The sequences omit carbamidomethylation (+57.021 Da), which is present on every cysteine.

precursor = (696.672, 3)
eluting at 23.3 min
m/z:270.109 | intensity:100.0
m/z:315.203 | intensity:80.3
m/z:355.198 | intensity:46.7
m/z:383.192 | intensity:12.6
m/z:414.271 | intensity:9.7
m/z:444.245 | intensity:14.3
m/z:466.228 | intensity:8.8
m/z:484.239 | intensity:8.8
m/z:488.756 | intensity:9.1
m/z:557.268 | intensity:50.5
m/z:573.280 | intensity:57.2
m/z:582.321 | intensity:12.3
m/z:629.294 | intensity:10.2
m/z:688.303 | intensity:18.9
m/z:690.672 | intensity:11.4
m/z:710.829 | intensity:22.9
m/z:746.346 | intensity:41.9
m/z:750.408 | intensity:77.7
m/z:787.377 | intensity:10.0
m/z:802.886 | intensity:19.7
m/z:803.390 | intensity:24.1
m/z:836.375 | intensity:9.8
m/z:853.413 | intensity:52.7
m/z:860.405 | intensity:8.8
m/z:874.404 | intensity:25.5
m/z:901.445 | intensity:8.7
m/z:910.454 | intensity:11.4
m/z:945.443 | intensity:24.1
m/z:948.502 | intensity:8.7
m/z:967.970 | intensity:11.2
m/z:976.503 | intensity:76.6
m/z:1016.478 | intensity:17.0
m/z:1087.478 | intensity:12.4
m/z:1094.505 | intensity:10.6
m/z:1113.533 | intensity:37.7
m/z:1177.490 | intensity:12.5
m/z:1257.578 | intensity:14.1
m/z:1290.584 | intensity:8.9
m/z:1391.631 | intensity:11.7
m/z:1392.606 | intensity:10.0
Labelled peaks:
315.203 → y3
836.375 → y7
1087.478 → y9
1257.578 → y11
629.294 → y11++
710.829 → y12++
746.346 → y13++
802.886 → y14++
853.413 → y15++
270.109 → b3
383.192 → b4
484.239 → b5
901.445 → y16-NH3++
466.228 → b5-H2O
355.198 → a4
690.672 → parent-H2O+++
803.390 → y14++ iso1
Best candidate: GPDITIAYGINHNEYDPAK
Match confidence: 99%
Elemental formula: C93H138N24O31 | Theoretical neutral mass: 2086.9960 Da | Matched intensity: 48% | Bonds covered: 9 of 18 | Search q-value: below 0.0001 | Taxon: Myxococcus xanthus | Observed mass: 2086.994 Da | Order taken from the database: G1-D3, G9-I10, N11-H12, N13-D16, P17-K19

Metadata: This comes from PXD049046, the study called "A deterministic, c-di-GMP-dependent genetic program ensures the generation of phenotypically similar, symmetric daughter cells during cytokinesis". Sample species: Myxococcus xanthus. The study asks how the diguanylate cyclase DmxA is recruited to the cell division site in Myxococcus xanthus and how its cytokinesis-timed c-di-GMP burst yields phenotypically similar daughter cells. Proximity labelling with miniTurbo-tagged baits (DmxA, FtsK) versus an sfGFP-miniTurbo control was used in cephalexin-treated cells to find divisome partners. The sample: material: cells; treatment: biotin 100 µM and cephalexin 35 µg/ml; time: 4 h; medium: 1% CTT liquid medium; extract: streptavidin enrichment of biotinylated proteins, on-bead tryptic digest. Digestion was done with trypsin. Acquired on Orbitrap Exploris 480 with HCD.